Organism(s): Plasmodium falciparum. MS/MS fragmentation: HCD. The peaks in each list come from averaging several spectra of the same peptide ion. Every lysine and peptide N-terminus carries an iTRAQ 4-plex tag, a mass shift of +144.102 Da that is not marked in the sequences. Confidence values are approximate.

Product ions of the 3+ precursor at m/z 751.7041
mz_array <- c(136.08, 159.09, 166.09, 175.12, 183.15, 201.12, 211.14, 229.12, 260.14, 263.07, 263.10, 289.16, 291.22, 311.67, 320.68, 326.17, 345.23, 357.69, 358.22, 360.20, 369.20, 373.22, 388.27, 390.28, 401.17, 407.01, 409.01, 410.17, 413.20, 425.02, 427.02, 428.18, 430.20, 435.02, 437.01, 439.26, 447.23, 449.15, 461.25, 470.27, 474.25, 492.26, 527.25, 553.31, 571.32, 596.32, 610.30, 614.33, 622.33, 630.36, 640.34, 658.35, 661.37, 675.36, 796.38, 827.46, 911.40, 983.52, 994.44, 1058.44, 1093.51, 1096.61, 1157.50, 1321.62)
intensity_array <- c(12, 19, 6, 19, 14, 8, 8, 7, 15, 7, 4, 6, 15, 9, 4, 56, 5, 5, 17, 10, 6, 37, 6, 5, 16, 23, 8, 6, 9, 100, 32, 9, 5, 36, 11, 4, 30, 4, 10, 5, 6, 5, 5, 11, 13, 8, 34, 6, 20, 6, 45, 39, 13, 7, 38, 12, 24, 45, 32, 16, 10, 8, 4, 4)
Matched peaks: 175.12 (y1 +R); 289.16 (y2 +N); 360.20 (y3 +A); 447.23 (y4 +S); 610.30 (y5 +Y); 796.38 (y6 +W); 911.40 (y7 +D); 1058.44 (y8 +M[Oxidation]); 1157.50 (y9 +V); 260.14 (b1 +D); 373.22 (b2 +L); 470.27 (b3 +P); 571.32 (b4 +T); 658.35 (b5 +S); 983.52 (b8 +PID); 1096.61 (b9 +L); 430.20 (y4-NH3); 994.44 (y8-CH4SO); 1093.51 (y9-CH4SO); 1321.62 (y11-CH4SO); 553.31 (b4-H2O); 640.34 (b5-H2O); 345.23 (a2); 630.36 (a5); 183.15 (int(LP-CO)); 201.12 (int(ID-CO)); 211.14 (int(LP)); 229.12 (int(ID)); 263.07 (int(M[Oxidation]D)); 326.17 (int(PID)); 413.20 (int(SPID)); 439.26 (int(PIDL)); 449.15 (int(M[Oxidation]DW)); 136.08 (Y immonium); 159.09 (W immonium)
Likeliest peptide: DLPTSPIDLVM[Oxidation]DWYSANR [0.99]
Formula: C97[13C]3H153N24[15N]O32S; Bonds covered: 15 of 17